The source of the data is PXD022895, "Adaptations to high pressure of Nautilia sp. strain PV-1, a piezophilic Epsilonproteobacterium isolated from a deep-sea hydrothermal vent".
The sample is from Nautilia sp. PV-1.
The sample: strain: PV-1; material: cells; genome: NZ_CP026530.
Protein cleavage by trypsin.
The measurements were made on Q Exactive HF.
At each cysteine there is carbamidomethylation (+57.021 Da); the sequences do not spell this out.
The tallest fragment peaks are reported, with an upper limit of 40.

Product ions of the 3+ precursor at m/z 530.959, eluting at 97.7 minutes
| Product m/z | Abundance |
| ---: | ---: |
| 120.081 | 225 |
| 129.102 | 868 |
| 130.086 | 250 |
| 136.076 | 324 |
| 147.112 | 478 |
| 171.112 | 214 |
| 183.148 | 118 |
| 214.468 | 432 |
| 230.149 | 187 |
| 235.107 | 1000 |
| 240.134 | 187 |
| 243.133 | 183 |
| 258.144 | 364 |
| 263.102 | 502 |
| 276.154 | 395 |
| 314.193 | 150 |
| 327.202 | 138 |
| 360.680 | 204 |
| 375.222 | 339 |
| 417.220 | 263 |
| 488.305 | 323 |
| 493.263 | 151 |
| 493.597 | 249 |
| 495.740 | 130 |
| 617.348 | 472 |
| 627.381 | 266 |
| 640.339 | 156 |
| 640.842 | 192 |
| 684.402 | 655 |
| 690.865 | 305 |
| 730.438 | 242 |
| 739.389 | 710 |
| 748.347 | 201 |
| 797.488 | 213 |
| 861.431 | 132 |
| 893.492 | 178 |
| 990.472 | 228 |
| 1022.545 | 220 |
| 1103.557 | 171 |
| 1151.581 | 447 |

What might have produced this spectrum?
{"IPTKEEYLEIVEK": "99%"}

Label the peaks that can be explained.
129.102: y1-H2O | 739.389: y12 2+ | 147.112: y1 | 617.348: y5 | 1151.581: y9 | 276.154: y2 | 258.144: y2-H2O | 375.222: y3 | 136.076: imm. Y | 488.305: y4 | 690.865: y11 2+ | 130.086: y1-NH3 | 493.597: y12 3+ 13C | 730.438: y6 | 1022.545: y8 | 748.347: internal PTKEEY | 640.842: y10 2+ 13C | 230.149: internal TK | 243.133: internal LE | 893.492: y7 | 1103.557: b9 | 640.339: y10 2+ | 493.263: y12 3+ | 327.202: internal PTK | 861.431: b7 | 183.148: a2